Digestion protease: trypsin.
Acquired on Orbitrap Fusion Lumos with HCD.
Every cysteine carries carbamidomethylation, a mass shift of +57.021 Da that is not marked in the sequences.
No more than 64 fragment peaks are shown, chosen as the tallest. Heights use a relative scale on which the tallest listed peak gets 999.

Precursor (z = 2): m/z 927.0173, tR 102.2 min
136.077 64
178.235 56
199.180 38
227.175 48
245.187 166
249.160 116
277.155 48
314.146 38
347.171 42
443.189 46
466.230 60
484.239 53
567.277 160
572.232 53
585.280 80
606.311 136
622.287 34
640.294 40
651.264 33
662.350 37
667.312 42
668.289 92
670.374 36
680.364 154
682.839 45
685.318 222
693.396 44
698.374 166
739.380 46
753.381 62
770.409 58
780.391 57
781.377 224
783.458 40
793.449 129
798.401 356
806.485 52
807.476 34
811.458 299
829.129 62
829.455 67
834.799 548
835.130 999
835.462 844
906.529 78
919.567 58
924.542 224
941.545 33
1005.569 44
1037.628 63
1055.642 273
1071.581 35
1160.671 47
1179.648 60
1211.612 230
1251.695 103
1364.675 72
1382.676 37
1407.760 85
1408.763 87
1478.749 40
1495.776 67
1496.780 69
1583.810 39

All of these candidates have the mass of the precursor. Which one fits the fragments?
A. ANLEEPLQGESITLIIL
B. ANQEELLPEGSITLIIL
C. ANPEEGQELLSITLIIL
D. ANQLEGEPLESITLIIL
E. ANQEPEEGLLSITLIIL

Candidate B, ANQEELLPEGSITLIIL. Count the b and y ions that match: 3 for A, 9 for B, 3 for C, 4 for D and 5 for E.

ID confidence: 99%
Peak assignments: y2-H2O = 227.175 | y2 = 245.187 | b3 = 314.146 | b4 = 443.189 | int PEGSI = 484.239 | b5 = 572.232 | b6-H2O = 667.312 | b6-NH3 = 668.289 | b6 = 685.318 | a7 = 770.409 | b7-H2O = 780.391 | b7-NH3 = 781.377 | b7 = 798.401 | y10-H2O = 1037.628 | y10 = 1055.642 | b13-H2O = 1364.675 | b13 = 1382.676 | b14-NH3 = 1478.749 | b14 = 1495.776 | b14 isotope = 1496.780